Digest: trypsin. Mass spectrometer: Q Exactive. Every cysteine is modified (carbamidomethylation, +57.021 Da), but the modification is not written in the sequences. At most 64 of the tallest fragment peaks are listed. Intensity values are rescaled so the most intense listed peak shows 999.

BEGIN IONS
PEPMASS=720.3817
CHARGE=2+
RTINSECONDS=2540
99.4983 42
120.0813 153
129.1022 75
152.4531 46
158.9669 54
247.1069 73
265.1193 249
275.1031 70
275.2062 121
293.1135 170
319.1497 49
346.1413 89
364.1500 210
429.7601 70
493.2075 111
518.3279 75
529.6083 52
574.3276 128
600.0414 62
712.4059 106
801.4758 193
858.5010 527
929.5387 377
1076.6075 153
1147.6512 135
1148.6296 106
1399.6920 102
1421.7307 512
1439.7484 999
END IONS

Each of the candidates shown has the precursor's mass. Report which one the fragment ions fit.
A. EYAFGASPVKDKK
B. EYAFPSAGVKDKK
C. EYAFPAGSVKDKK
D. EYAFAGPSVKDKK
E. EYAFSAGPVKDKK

Answer: D
The matched b and y ions number 9 for A, 8 for B, 8 for C, 11 for D and 8 for E.

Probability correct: 99%
Ions assigned: F immonium 120.0813; y1-H2O 129.1022; a2 265.1193; b2-H2O 275.1031; y2 275.2062; b2 293.1135; b3-H2O 346.1413; b3 364.1500; y8^2+ 429.7601; b4-H2O 493.2075; y4 518.3279; y11^2+ 574.3276; y7 801.4758; y8 858.5010; y9 929.5387; y10 1076.6075; y11 1147.6512; prec 1439.7484